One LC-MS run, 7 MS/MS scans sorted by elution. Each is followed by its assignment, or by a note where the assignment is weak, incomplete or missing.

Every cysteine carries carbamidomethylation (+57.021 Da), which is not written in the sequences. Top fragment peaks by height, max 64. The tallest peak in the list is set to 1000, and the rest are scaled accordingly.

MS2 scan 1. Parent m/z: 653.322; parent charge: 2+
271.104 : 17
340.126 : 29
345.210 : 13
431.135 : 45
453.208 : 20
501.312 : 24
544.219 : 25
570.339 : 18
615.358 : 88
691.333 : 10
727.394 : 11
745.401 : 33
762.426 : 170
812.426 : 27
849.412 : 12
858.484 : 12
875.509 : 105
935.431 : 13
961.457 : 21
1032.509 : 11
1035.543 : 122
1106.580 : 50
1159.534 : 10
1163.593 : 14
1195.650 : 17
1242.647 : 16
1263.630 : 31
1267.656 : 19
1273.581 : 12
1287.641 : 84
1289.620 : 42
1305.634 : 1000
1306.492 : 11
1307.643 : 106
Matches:
1. (fo)-GGGACLFNRPTK | 0.85
Calculated mass: 1304.6296 Da; Backbone bonds with an ion: 9 of 11; From protein: Disintegrin and metalloproteinase domain-containing protein 23 (Adam23, Q9R1V7); Precursor neutral mass: 1304.629 Da
Assignments: {"345.210": "y3 +PTK", "501.312": "y4 +R", "615.358": "y5 +N", "762.426": "y6 +F", "875.509": "y7 +L", "1035.543": "y8 +C", "1106.580": "y9 +A", "1163.593": "y10 +G", "271.104": "b4", "431.135": "b5 +C", "544.219": "b6 +L", "1159.534": "b11", "745.401": "y6-NH3", "858.484": "y7-NH3", "1305.634": "parent"}

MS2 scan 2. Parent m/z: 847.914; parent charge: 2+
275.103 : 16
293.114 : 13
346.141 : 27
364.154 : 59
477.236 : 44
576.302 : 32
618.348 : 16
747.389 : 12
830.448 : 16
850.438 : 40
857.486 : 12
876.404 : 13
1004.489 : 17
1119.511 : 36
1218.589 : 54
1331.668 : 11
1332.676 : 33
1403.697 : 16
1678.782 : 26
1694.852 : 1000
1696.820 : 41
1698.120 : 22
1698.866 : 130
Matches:
1. (fo)-YTALVDQEEKEDVK | 0.85
Calculated mass: 1693.8047 Da; Backbone bonds with an ion: 7 of 13; From protein: ATP synthase peripheral stalk subunit d, mitochondrial (Atp5pd, Q9DCX2); Precursor neutral mass: 1693.813 Da
Assignments: {"618.348": "y5", "747.389": "y6 +E", "1004.489": "y8 +QE", "1119.511": "y9 +D", "1218.589": "y10 +V", "1331.668": "y11 +L", "293.114": "b2 +(fo)-YT", "364.154": "b3 +A", "477.236": "b4 +L", "576.302": "b5 +V", "275.103": "b2-H2O", "346.141": "b3-H2O"}

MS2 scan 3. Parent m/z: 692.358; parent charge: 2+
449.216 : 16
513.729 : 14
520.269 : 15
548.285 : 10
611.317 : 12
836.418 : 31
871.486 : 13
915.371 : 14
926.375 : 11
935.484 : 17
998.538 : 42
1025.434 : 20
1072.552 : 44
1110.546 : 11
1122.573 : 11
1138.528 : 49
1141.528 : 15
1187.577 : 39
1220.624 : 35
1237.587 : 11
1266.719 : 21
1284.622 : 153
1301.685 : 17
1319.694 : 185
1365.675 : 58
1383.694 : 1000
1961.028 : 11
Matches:
1. VPDHVNM(ox)SELVK | 0.90
Calculated mass: 1382.6864 Da; Backbone bonds with an ion: 8 of 11; From protein: Microtubule-associated protein 1 light chain 3 alpha (Map1lc3a, Q91VR7); Precursor neutral mass: 1382.701 Da
Assignments: {"836.418": "y7", "935.484": "y8 +V", "1072.552": "y9 +H", "1187.577": "y10 +D", "1284.622": "y11 +P", "449.216": "b4", "548.285": "b5 +V", "1025.434": "b9", "1138.528": "b10 +L", "1237.587": "b11 +V", "871.486": "y8-CH4SO", "1220.624": "y11-CH4SO", "1383.694": "parent"}

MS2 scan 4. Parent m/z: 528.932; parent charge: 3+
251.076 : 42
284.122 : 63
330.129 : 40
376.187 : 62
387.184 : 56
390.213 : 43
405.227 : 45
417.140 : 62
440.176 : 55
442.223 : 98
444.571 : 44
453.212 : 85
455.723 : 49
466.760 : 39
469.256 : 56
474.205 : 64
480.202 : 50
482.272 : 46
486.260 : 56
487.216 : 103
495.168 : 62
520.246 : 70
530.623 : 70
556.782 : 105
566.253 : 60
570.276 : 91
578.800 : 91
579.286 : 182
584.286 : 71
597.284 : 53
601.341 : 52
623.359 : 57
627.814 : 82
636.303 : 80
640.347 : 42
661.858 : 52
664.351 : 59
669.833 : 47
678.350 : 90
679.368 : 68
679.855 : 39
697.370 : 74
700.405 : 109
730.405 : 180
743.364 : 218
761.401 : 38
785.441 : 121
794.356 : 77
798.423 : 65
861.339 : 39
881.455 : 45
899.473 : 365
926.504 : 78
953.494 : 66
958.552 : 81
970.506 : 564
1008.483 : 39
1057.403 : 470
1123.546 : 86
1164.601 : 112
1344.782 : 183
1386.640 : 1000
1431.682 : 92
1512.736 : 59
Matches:
1. VVDDWAND(-h2o)GWGLKK | 0.85
Calculated mass: 1583.7732 Da; Backbone bonds with an ion: 7 of 13; From protein: Calnexin (Canx, P35564); Precursor neutral mass: 1583.774 Da
Assignments: {"785.441": "y7", "899.473": "y8 +N", "970.506": "y9 +A", "578.800": "y10++ +W", "636.303": "y11++ +D", "1386.640": "y12 +D", "743.364": "y13++ +V", "881.455": "y8-H2O", "953.494": "y9-NH3", "570.276": "y10-NH3++", "330.129": "VDD internal", "417.140": "DDW internal"}

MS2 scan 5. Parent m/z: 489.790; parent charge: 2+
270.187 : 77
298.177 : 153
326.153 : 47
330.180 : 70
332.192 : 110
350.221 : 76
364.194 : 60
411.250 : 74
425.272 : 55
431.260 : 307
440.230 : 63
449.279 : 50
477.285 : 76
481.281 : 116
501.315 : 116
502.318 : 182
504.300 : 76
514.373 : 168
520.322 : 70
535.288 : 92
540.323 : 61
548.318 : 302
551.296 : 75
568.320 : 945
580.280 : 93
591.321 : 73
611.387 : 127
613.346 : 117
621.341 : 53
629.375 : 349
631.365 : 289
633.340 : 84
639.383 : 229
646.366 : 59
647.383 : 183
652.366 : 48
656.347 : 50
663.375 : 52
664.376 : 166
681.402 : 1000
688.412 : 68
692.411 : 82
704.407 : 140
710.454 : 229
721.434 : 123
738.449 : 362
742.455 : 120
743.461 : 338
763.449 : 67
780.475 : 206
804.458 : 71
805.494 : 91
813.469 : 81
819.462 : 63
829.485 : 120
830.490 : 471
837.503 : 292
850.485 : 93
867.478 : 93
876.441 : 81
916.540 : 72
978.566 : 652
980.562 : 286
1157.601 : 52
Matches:
1. (fo)-LGVLHVGQK | 0.85
Calculated mass: 977.5658 Da; Backbone bonds with an ion: 6 of 8; From protein: Phosphatidylinositol-3-phosphatase SAC1 (Sacm1l, Q9EP69); Precursor neutral mass: 977.565 Da
Assignments: {"332.192": "y3 +GQK", "431.260": "y4 +V", "568.320": "y5 +H", "681.402": "y6 +L", "780.475": "y7 +V", "298.177": "b3 +(fo)-LGV", "548.318": "b5 +LH", "647.383": "b6 +V", "704.407": "b7 +G", "551.296": "y5-NH3", "664.376": "y6-NH3", "763.449": "y7-NH3", "629.375": "b6-H2O", "520.322": "a5", "481.281": "parent-NH3++", "978.566": "parent"}

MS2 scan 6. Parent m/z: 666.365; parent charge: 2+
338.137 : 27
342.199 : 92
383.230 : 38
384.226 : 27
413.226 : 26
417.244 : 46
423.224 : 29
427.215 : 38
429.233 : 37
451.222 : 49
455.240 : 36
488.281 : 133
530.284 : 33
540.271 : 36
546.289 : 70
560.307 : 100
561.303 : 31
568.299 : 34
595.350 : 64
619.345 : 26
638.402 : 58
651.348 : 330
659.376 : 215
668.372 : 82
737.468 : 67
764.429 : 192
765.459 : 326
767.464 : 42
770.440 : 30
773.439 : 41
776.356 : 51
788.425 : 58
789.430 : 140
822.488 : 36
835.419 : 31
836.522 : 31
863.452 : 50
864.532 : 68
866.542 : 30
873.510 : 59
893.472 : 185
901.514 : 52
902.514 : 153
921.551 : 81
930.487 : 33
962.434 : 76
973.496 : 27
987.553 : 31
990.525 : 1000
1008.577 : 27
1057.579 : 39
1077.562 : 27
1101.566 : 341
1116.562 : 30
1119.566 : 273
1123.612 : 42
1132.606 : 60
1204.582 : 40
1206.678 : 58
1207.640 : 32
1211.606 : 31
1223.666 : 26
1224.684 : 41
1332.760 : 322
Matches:
1. (fo)-VLTPELYAELR | 0.80
2. VLT(fo)PELYAELR | 0.10
From protein: Creatine kinase B-type (Ckb, Q04447); Precursor neutral mass: 1330.715 Da
Assignments under the best match: {"417.244": "y3 +ELR", "488.281": "y4 +A", "651.348": "y5 +Y", "764.429": "y6 +L", "893.472": "y7 +E", "990.525": "y8 +P", "546.289": "y9++ +T", "342.199": "b3 +(fo)-VLT", "568.299": "b5 +PE", "973.496": "y8-NH3"}

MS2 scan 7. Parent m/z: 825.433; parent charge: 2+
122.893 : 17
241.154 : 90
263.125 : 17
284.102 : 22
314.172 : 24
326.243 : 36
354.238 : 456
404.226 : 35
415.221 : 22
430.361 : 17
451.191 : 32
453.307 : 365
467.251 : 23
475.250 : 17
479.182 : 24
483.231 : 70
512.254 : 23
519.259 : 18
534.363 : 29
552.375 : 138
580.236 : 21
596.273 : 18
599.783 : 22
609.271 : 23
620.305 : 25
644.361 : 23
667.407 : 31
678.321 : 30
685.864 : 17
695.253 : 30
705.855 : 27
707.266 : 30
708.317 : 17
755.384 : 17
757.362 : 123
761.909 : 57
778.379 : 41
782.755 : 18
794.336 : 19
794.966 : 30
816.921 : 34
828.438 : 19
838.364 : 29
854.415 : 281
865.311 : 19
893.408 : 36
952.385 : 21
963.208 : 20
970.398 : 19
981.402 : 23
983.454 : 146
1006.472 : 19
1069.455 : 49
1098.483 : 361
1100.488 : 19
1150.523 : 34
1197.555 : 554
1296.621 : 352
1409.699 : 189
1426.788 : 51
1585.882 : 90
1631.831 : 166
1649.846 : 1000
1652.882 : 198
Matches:
1. (fo)-VLLVVDEPHTDWAK | 0.90
Calculated mass: 1648.8461 Da; Backbone bonds with an ion: 10 of 13; From protein: Synapsin-2 (Syn2, Q64332); Precursor neutral mass: 1648.851 Da
Assignments: {"404.226": "y3 +WAK", "519.259": "y4 +D", "620.305": "y5 +T", "757.362": "y6 +H", "854.415": "y7 +P", "983.454": "y8 +E", "1098.483": "y9 +D", "1197.555": "y10 +V", "1296.621": "y11 +V", "1409.699": "y12 +L", "241.154": "b2 +(fo)-VL", "354.238": "b3 +L", "453.307": "b4 +V", "552.375": "b5 +V", "667.407": "b6 +D", "483.231": "y8-H2O++", "534.363": "b5-H2O", "326.243": "a3", "816.921": "parent-NH3++", "1649.846": "parent", "314.172": "VVD internal", "451.191": "PHTD internal"}

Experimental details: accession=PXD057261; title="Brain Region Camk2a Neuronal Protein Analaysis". organism=Mus musculus. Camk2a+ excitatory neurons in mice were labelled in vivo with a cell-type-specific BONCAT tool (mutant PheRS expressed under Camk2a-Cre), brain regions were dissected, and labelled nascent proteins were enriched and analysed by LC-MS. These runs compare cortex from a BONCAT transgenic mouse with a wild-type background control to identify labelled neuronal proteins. Brain tissue sonicated in urea/SDS lysis buffer, lipid and nucleic acid removal, pre-clearing, enrichment of azide-labelled proteins on DBCO agarose beads, digestion, desalting; nanoElute C18 25 cm, 32 min gradient, timsTOF Pro DDA-PASEF. Experimental condition: extract: BONCAT-labelled protein enrichment (DBCO beads). Proteins were subjected to digestion with trypsin. Instrument: timsTOF Pro.